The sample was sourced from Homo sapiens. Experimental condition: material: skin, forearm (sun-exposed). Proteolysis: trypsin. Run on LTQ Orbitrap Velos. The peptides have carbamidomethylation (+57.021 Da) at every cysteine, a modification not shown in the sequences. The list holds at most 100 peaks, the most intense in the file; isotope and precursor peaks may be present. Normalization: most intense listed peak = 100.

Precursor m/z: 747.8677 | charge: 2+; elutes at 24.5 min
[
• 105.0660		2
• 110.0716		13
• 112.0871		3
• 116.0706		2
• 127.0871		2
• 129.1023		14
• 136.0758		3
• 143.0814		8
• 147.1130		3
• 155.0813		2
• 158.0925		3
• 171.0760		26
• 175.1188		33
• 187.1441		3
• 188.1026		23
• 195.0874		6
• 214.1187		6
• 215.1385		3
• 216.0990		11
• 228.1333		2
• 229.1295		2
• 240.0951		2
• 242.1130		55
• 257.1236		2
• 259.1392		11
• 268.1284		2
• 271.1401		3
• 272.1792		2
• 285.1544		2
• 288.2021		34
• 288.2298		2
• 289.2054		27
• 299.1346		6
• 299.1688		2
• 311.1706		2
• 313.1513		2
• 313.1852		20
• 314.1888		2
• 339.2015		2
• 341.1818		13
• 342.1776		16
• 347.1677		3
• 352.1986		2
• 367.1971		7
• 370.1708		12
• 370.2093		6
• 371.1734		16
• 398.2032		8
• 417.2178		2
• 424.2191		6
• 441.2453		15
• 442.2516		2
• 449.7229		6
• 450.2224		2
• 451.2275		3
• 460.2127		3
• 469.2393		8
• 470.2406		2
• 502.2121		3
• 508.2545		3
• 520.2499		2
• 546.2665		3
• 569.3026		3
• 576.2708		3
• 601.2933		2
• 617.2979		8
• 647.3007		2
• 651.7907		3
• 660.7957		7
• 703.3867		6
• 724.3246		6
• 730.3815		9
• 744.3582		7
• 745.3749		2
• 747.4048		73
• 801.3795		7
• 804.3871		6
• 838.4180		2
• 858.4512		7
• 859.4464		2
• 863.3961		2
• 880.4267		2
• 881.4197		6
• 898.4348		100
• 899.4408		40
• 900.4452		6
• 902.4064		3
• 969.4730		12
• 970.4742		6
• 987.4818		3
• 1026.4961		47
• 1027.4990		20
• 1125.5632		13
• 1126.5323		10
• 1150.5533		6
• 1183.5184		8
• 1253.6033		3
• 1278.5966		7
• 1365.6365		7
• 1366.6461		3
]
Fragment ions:
m/z 112.09: imm R-NH3
m/z 127.09: int PG-CO
m/z 143.08: int P(ox)G-CO
m/z 155.08: int PG
m/z 158.09: y1-NH3
m/z 171.08: int P(ox)G
m/z 175.12: y1
m/z 214.12: a3
m/z 228.13: int GAV
m/z 242.11: b3
m/z 271.14: a4
m/z 285.15: int GAVG
m/z 299.13: b4
m/z 299.17: int AVGA
m/z 313.15: int AP(ox)GA
m/z 341.18: int P(ox)GAV
m/z 342.18: a5
m/z 347.17: y3
m/z 370.17: b5
m/z 398.20: int P(ox)GAVG
m/z 441.25: a6
m/z 442.25: a6 isotope
m/z 449.72: y10++
m/z 450.22: y10++ isotope
m/z 451.23: b6-H2O
m/z 469.24: b6
m/z 470.24: b6 isotope
m/z 508.25: b7-H2O
m/z 576.27: y6
m/z 744.36: y8
m/z 801.38: y9
m/z 880.43: y10-H2O
m/z 881.42: y10-NH3
m/z 898.43: y10
m/z 899.44: y10 isotope
m/z 900.45: y10 2nd isotope
m/z 969.47: y11
m/z 970.47: y11 isotope
m/z 1026.50: y12
m/z 1027.50: y12 isotope
m/z 1125.56: y13
Call: GAP(ox)GAVGAPGPAGATGDR
Conf.: likely